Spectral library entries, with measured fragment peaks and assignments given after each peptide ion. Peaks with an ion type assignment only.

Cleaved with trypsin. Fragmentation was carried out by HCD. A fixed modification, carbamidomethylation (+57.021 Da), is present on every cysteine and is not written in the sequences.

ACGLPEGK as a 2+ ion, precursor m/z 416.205
129.102 ... 10 y1-H2O
133.043 ... 5 immonium C(cam)
147.113 ... 6 y1
186.124 ... 6 y2-H2O
187.108 ... 7 y2-NH3
204.080 ... 16 a2
204.134 ... 39 y2
232.075 ... 14 b2
284.124 ... 8 int. PEG
289.096 ... 15 b3
315.166 ... 6 y3-H2O
331.143 ... 9 int. CGL
333.177 ... 7 y3
380.686 ... 9 y7^2+
412.219 ... 12 y4-H2O
430.230 ... 100 y4
543.313 ... 7 y5
600.335 ... 42 y6
760.365 ... 5 y7
Estimated confidence: almost certain, 99%

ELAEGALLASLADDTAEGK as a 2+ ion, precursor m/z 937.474
185.128 ... 3 int. LA
186.123 ... 16 y2-H2O
201.087 ... 10 int. AE
204.134 ... 8 y2
215.139 ... 13 a2
242.150 ... 4 int. GAL
243.134 ... 13 b2
258.108 ... 15 int. AEG
296.160 ... 8 b3-H2O
314.171 ... 10 b3
315.166 ... 8 y3-H2O
329.145 ... 7 int. AEGA
333.176 ... 6 y3
343.197 ... 4 int. ASLA
355.234 ... 3 int. GALL
371.192 ... 8 int. LAEG
404.214 ... 9 y4
425.203 ... 3 b4-H2O
443.214 ... 3 b4
482.224 ... 16 b5-H2O
500.235 ... 5 b5
505.261 ... 16 y5
543.277 ... 7 a6
553.261 ... 22 b6-H2O
571.272 ... 22 b6
620.288 ... 13 y6
656.361 ... 6 a7
666.345 ... 13 b7-H2O
684.356 ... 22 b7
735.315 ... 18 y7
779.430 ... 5 b8-H2O
788.341 ... 2 y8-H2O
797.440 ... 9 b8
806.352 ... 37 y8
868.477 ... 5 b9
919.436 ... 22 y9
988.457 ... 4 y10-H2O
1006.468 ... 72 y10
1059.494 ... 6 y11-H2O
1077.505 ... 100 y11
1172.578 ... 5 y12-H2O
1190.589 ... 75 y12
1285.661 ... 3 y13-H2O
1303.672 ... 41 y13
1374.714 ... 10 y14
1431.730 ... 27 y15
1560.770 ... 10 y16
1631.810 ... 5 y17
Estimated confidence: almost certain, 99%